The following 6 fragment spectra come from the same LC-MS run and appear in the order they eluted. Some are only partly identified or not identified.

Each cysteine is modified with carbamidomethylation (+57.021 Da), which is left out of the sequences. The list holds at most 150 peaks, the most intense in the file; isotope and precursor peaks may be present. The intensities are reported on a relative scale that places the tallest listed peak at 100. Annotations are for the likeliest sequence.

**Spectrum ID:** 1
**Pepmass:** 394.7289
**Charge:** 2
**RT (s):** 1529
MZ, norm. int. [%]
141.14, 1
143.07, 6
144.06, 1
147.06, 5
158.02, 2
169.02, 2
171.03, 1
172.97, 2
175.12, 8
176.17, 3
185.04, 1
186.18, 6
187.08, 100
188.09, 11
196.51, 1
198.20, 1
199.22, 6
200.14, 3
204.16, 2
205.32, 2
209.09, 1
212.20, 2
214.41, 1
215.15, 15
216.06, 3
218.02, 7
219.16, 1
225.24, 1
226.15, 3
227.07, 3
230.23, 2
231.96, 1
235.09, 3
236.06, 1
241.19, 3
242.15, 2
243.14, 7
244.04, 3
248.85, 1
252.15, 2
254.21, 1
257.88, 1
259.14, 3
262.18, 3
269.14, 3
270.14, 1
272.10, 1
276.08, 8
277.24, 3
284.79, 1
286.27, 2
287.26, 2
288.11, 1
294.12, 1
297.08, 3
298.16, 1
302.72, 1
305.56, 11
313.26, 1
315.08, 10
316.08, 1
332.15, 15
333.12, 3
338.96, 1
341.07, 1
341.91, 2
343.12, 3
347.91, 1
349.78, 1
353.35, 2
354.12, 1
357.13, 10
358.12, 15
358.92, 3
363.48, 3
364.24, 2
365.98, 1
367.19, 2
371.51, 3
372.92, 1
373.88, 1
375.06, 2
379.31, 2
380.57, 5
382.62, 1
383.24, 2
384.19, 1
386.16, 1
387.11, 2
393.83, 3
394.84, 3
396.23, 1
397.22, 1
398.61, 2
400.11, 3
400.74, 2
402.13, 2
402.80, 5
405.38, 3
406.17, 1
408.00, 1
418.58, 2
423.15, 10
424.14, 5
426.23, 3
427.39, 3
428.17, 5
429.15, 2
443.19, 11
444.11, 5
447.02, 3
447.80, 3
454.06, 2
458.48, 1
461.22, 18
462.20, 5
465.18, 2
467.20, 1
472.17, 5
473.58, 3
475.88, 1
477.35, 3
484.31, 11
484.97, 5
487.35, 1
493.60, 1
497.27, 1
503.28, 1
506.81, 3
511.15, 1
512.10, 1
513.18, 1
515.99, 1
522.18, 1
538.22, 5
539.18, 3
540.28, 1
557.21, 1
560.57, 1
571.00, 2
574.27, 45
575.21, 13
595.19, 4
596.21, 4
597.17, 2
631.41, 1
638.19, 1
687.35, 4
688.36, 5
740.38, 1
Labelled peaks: 147.06 y1 | 276.08 y2 | 461.22 y4 | 574.27 y5 | 687.35 y6 | 215.15 b2 | 315.08 y3-H2O | 443.19 y4-H2O | 187.08 a2 | 462.20 y4 13C | 575.21 y5 13C
Candidates: {"TIIQGEK": 0.90}
Precursor error: -0.9 ppm; Intensity explained: 38%; Order not fixed by the main ion series: Q4-G5

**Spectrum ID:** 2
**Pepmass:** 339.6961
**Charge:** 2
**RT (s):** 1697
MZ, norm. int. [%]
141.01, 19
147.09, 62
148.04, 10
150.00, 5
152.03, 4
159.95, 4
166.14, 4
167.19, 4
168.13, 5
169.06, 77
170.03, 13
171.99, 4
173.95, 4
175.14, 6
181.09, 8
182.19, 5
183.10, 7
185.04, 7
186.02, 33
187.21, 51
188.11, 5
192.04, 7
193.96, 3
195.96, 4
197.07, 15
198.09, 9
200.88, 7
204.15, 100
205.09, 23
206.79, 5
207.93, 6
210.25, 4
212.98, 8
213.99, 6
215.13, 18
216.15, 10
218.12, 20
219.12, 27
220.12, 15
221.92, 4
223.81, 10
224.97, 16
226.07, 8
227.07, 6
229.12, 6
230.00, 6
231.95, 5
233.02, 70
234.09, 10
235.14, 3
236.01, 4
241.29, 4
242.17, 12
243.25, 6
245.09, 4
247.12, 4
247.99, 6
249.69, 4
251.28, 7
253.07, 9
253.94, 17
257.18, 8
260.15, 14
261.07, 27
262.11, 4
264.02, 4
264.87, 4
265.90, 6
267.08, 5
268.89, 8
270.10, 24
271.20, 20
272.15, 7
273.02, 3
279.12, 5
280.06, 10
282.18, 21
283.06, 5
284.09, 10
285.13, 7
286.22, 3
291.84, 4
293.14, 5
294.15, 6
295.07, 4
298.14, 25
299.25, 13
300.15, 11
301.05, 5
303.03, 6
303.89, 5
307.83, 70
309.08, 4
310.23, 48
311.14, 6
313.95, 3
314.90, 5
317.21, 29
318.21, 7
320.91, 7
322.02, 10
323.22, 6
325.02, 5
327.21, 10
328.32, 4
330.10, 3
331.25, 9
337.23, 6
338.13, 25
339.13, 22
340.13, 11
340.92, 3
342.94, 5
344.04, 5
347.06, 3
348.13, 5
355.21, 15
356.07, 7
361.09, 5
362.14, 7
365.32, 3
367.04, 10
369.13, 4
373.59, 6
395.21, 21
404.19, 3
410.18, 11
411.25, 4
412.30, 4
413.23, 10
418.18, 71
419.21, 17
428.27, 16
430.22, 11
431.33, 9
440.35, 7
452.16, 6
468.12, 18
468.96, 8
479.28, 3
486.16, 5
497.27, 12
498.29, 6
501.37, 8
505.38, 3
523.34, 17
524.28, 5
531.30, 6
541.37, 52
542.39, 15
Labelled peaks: -
Candidates: none found

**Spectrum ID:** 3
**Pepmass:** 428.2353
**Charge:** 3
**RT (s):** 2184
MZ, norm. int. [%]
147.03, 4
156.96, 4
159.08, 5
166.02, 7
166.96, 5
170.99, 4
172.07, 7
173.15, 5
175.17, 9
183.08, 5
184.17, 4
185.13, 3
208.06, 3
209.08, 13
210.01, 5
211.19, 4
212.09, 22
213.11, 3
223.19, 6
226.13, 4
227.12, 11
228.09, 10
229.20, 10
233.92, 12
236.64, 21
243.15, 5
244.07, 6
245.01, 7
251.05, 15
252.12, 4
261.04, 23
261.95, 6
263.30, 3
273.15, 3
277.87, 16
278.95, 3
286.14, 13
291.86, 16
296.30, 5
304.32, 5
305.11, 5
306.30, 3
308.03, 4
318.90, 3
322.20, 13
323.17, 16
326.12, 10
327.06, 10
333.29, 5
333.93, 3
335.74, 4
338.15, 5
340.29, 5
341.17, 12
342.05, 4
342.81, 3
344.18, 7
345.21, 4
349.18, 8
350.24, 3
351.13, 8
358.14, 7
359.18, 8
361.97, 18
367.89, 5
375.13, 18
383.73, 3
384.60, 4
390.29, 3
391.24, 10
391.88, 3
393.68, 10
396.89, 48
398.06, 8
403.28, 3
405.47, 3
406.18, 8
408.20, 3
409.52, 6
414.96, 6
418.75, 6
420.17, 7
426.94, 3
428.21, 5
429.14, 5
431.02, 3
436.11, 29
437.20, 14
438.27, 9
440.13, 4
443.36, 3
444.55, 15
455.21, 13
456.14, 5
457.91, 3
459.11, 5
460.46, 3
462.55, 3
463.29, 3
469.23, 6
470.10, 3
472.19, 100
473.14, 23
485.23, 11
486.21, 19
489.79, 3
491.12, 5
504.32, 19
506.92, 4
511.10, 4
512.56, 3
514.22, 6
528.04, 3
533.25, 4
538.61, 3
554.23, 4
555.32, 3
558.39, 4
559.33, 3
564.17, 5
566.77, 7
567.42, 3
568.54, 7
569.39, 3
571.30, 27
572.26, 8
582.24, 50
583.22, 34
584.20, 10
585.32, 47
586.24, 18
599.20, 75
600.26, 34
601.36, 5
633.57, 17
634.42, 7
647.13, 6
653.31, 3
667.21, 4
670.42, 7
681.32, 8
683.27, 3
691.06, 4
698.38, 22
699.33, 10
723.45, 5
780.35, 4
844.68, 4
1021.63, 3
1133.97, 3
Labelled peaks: -
Candidates: unidentified

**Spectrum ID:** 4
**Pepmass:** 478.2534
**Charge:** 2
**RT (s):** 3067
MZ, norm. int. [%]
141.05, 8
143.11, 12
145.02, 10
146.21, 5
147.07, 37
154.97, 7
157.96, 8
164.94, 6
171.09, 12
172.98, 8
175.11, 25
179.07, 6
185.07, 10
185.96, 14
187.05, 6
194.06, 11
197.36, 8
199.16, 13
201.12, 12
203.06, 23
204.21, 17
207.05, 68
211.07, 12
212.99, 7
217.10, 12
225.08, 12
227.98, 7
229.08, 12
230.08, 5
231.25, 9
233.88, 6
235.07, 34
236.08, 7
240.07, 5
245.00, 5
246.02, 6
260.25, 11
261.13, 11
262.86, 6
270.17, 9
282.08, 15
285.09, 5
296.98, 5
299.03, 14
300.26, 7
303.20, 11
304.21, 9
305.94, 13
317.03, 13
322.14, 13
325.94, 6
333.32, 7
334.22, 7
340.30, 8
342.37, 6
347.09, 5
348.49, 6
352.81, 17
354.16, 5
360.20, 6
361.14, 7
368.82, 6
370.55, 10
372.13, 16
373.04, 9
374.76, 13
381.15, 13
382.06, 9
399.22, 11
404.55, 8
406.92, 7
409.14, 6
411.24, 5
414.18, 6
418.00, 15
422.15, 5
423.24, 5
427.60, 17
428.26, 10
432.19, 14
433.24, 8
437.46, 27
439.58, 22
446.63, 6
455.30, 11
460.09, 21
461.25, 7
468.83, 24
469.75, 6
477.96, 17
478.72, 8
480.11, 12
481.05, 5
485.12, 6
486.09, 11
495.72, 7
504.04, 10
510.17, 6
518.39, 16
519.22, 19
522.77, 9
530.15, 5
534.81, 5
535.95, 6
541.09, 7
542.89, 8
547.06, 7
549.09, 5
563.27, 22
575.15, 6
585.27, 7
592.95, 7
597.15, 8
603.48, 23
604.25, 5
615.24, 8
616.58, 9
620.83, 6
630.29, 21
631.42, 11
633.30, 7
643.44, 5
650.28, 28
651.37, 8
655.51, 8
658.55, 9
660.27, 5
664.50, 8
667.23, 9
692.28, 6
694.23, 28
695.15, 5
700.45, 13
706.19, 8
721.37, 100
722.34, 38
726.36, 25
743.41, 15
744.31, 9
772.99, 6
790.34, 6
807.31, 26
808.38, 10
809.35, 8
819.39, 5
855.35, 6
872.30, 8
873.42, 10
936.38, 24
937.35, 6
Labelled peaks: 175.11 y1 | 322.14 y2 | 650.28 y5 | 721.37 y6 | 808.38 y7 | 235.07 b2 | 563.27 b5 | 633.30 y5-NH3 | 217.10 b2-H2O | 207.05 a2 | 651.37 y5 13C | 722.34 y6 13C
Candidates: {"FSAKEAFR": 0.65}

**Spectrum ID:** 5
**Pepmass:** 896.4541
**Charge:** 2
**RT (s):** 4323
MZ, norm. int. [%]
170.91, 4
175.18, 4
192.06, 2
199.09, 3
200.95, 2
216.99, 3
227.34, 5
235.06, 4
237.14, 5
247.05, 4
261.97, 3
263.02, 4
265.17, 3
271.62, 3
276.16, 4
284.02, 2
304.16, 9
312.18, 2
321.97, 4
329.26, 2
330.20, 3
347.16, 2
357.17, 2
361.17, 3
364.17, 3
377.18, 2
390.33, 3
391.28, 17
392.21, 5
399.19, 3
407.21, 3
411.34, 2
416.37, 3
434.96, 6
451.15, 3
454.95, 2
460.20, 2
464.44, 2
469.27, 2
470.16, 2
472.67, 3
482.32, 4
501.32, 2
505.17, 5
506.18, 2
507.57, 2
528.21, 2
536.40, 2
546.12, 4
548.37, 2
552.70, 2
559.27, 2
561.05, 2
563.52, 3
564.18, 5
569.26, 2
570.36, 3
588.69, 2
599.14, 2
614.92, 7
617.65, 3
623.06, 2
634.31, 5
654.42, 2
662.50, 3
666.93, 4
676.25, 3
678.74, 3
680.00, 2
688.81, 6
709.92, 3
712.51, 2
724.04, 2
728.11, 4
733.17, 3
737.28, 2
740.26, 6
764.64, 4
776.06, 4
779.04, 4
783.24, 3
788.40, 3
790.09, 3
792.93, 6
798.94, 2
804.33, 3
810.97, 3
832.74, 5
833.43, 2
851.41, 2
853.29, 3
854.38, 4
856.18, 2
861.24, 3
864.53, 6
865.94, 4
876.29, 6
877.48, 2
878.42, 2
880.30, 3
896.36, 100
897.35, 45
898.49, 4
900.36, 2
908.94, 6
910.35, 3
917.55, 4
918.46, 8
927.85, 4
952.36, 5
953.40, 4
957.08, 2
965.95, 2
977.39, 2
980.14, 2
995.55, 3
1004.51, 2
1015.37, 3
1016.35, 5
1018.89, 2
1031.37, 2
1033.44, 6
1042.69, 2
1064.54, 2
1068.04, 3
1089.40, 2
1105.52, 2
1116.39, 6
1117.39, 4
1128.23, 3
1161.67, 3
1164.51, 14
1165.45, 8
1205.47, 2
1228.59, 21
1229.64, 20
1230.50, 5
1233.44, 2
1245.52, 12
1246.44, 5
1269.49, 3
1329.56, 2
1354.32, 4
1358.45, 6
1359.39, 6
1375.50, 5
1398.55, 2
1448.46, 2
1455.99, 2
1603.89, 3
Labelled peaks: -
Candidates: no reliable match

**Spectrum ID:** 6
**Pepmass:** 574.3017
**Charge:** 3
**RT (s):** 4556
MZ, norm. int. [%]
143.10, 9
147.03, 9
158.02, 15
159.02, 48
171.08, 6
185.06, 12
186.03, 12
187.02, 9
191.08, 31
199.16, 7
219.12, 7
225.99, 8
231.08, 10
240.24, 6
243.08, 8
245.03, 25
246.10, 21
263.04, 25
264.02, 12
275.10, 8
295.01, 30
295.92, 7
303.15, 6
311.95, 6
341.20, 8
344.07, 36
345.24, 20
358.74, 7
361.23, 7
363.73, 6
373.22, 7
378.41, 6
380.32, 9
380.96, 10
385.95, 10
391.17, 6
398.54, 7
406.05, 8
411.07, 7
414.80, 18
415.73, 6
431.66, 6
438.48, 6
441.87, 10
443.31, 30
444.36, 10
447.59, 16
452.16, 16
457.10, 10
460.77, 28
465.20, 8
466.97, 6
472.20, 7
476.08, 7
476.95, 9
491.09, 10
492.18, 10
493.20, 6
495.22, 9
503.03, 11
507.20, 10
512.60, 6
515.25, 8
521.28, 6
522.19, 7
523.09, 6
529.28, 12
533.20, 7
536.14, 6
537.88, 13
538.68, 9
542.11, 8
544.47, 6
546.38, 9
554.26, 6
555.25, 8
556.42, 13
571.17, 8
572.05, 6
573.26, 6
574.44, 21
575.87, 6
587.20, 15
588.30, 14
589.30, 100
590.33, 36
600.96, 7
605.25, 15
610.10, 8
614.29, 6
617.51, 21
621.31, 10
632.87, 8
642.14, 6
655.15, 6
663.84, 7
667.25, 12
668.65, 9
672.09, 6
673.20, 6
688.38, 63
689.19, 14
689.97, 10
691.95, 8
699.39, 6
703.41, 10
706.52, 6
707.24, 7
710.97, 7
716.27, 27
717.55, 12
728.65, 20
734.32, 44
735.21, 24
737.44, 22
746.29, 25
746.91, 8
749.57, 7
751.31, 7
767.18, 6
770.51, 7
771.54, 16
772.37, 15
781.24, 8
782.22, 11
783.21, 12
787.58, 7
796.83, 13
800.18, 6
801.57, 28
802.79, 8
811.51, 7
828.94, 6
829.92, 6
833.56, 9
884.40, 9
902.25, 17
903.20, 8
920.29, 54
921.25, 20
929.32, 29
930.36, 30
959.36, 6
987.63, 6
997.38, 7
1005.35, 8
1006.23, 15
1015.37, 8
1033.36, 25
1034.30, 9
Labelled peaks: 147.03 y1 | 275.10 y2 | 716.27 y7 | 920.29 y9 | 460.77 y9 2+ | 688.38 b6 | 1005.35 b9 | 689.19 b6 13C | 921.25 y9 13C
Candidates: {"GTWTLELGFVGSTPQK": 0.35}

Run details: For digestion, trypsin was used. Instrument used: Orbitrap Fusion. Fragmentation used: HCD. MS2 resolution: low (0.5 m/z tolerance).